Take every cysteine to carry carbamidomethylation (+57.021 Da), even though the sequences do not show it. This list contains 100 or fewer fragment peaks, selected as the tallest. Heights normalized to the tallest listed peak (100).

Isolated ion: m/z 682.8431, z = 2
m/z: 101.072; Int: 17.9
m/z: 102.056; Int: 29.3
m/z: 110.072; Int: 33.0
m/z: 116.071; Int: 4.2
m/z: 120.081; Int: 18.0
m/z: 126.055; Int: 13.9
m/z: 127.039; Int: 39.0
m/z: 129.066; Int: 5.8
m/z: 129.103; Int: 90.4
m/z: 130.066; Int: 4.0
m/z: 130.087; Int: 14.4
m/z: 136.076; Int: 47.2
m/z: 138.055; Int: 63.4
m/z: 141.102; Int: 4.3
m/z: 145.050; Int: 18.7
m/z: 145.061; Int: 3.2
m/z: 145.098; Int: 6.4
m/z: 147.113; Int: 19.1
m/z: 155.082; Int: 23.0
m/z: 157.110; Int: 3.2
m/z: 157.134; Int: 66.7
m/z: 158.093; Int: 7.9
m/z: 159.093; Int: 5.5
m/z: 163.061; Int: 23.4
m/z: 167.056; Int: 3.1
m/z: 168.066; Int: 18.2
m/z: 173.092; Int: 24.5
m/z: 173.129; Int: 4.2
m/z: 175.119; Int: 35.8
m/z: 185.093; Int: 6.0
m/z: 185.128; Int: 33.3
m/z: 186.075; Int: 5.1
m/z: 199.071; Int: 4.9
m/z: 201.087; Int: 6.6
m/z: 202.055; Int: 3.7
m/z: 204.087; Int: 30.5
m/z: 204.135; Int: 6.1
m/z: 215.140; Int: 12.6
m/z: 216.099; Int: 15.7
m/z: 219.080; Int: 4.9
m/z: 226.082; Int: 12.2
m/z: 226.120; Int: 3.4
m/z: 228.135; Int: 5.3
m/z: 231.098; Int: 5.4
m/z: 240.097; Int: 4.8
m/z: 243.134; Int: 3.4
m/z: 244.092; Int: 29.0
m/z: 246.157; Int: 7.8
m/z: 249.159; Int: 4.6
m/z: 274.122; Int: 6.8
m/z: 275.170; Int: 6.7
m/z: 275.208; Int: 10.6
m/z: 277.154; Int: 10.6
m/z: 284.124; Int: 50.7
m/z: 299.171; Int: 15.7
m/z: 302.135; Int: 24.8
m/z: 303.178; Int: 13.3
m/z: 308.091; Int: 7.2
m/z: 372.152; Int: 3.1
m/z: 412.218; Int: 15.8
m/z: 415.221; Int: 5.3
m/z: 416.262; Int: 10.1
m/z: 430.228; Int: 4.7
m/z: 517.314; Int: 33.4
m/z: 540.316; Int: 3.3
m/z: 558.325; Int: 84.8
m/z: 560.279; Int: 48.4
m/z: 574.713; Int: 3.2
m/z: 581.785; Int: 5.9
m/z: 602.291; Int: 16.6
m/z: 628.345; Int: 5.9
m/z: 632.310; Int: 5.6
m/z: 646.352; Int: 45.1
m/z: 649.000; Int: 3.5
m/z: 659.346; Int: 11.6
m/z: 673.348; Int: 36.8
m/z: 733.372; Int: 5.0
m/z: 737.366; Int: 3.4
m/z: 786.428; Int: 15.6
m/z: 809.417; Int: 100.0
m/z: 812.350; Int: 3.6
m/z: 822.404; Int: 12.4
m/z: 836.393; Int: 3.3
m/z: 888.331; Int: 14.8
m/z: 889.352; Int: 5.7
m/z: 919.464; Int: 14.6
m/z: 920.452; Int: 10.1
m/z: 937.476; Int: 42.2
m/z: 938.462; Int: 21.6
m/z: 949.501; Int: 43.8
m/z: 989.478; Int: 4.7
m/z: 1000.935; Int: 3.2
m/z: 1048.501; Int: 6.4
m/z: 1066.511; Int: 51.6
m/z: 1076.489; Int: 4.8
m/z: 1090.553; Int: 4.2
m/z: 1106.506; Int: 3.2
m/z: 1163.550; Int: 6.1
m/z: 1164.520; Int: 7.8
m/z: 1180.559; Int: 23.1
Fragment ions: 175.119 y1+ +R, 303.178 y2+ +Q, 416.262 y3+ +L, 517.314 y4+ +T, 646.352 y5+ +E, 809.417 y6+ +Y, 937.476 y7+ +Q, 1066.511 y8+ +E, 1180.559 y9+ +N, 185.128 b2+ +AL, 299.171 b3+ +N, 157.110 y1-H2O+, 158.093 y1-NH3+, 628.345 y5-H2O+, 919.464 y7-H2O+, 920.452 y7-NH3+, 1048.501 y8-H2O+, 157.134 a2+, 372.152 internal NEQ, 101.072 Q immonium, 102.056 E immonium, 136.076 Y immonium
Candidate sequences:
1. ALNEQYETLQR (near certain, 99%)
PTMs: none
Elemental formula: C58H93N17O21
Calculated mass: 1363.6732 Da
Precursor error: -1.1 ppm
Explained intensity: 35%
Bonds covered: 9 of 10
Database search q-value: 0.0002
Protein match: Antigenic protein, putative (Tb04.29M18.750, Q583I6)
Organism: Trypanosoma brucei
Residues whose order the peaks leave open: A1-L2

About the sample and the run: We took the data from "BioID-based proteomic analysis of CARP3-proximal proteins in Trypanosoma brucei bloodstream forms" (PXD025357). The biological material was derived from Trypanosoma brucei. Experimental condition: material: cells; time: bloodstream form. The proteins were cleaved with trypsin. Analysis was carried out on Q Exactive. These are deconvoluted peaks, so an ion of higher charge, the precursor included, can appear at its 1+ m/z.